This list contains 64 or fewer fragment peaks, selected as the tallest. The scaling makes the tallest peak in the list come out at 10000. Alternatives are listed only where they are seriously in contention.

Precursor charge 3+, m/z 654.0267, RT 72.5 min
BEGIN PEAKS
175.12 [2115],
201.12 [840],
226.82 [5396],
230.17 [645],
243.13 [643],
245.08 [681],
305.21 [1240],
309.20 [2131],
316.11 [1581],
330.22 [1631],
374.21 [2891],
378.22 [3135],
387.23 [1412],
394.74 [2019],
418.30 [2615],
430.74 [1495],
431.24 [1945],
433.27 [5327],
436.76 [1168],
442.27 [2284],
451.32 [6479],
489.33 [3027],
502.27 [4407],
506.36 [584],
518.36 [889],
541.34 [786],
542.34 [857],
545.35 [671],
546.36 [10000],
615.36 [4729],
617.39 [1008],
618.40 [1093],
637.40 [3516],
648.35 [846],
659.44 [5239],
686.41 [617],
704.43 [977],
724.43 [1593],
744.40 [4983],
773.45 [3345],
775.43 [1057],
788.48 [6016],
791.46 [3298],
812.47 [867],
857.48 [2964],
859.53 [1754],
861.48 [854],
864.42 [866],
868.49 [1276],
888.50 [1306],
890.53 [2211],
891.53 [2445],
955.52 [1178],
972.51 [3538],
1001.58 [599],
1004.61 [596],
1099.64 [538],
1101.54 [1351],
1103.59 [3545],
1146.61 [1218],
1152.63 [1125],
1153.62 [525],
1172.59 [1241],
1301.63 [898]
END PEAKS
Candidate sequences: {"(+304.21)-QLLEAEDLEIQAQR": "secure, 99%"}
Elemental formula: C78[13C]7H143N21[15N]2O29
Theoretical neutral mass: 1959.0598 Da
Precursor mass error: -0.8 ppm
Matched intensity: 48%
Cleavages seen: 12 of 13
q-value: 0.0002
Protein: Outer membrane efflux protein (tolC, Q6MP65)
Location: 392-405
Observed mass: 1959.058 Da
Residues the ladder does not order: A12-Q13
Marked peaks: {"y1": 175.12, "internal LE": 243.13, "internal ED": 245.08, "intact tag": 305.21, "internal AED": 316.11, "y3": 374.21, "b1": 433.27, "y4": 502.27, "a2": 518.36, "b2": 546.36, "y5": 615.36, "parent-NH3 3+": 648.35, "b3": 659.44, "y6": 744.40, "b4": 788.48, "y7": 857.48, "b5": 859.53, "y8": 972.51, "y9": 1101.54, "b7": 1103.59, "y10": 1172.59, "y11": 1301.63}

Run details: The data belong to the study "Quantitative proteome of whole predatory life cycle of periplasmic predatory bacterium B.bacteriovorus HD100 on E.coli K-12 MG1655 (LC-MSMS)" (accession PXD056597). Derived from Bdellovibrio bacteriovorus HD100. Recorded for this sample: strain: HD100 and K-12 MG1655; material: cell pellet; genotype: wild type; medium: Ca/HEPES buffer. Protease for the digest: trypsin. Recorded on Orbitrap Fusion Lumos.